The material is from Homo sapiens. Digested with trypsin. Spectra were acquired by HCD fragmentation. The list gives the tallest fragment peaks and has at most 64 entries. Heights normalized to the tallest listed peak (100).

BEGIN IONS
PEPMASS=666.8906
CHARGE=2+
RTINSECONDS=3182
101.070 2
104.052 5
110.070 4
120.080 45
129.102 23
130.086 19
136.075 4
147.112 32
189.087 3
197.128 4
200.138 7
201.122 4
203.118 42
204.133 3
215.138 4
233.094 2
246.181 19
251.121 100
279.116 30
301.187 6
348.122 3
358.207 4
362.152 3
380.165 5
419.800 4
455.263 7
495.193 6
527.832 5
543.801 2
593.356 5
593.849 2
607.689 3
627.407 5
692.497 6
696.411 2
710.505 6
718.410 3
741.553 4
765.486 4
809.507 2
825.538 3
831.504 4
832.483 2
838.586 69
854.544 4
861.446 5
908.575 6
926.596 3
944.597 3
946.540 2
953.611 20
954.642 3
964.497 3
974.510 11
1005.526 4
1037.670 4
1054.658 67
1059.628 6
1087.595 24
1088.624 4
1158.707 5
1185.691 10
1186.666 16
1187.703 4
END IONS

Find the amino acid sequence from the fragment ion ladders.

Precursor record: m/z 666.8906 | charge 2+ | neutral mass 1331.767 Da.

With water plus a proton (19.018) as the starting point, the y ladder from the C-terminus reads:
y1 147.112: +128.094 = K
y2 246.181: +99.069 = V
y(n) 838.586: +592.405 = an open gap
y(n) 953.611: +115.025 = D
y(n) 1054.658: +101.047 = T
y(n) 1185.691: +131.033 = M
Step from the last y ion to MH+: 147.08 = F

Start at 1.007 (a proton) and follow the b series from the N-terminus:
b2 279.116: +278.109 = perhaps D + Y, or F + M (order unknown)
b3 380.165: +101.049 = T
b4 495.193: +115.028 = D
b(n) 974.510: +479.317 = an open gap
b(n) 1087.595: +113.085 = L/I
b(n) 1186.666: +99.071 = V
From the end of the b ladder to the whole peptide (MH+, less water): 128.10 = K

Reading, N- to C-terminus: FMTD{479.317}LVK (unresolved stretches are given as masses). Any L could be I.

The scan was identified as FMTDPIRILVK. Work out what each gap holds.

PIRI weighs 479.322, for the gap of 479.317.
Total: 1331.764 Da calculated, 1331.767 Da from the precursor.

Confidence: 0.99
Assigned peaks:
m/z 147.112: y1
m/z 246.181: y2
m/z 838.586: y7
m/z 419.800: y7^2
m/z 953.611: y8
m/z 1054.658: y9
m/z 527.832: y9^2
m/z 1185.691: y10
m/z 593.356: y10^2
m/z 279.116: b2
m/z 380.165: b3
m/z 495.193: b4
m/z 974.510: b8
m/z 1087.595: b9
m/z 1186.666: b10
m/z 129.102: y1-H2O
m/z 130.086: y1-NH3
m/z 362.152: b3-H2O
m/z 251.121: a2
m/z 233.094: internal MT
m/z 348.122: internal MTD
m/z 104.052: Imm-M
m/z 120.080: Imm-F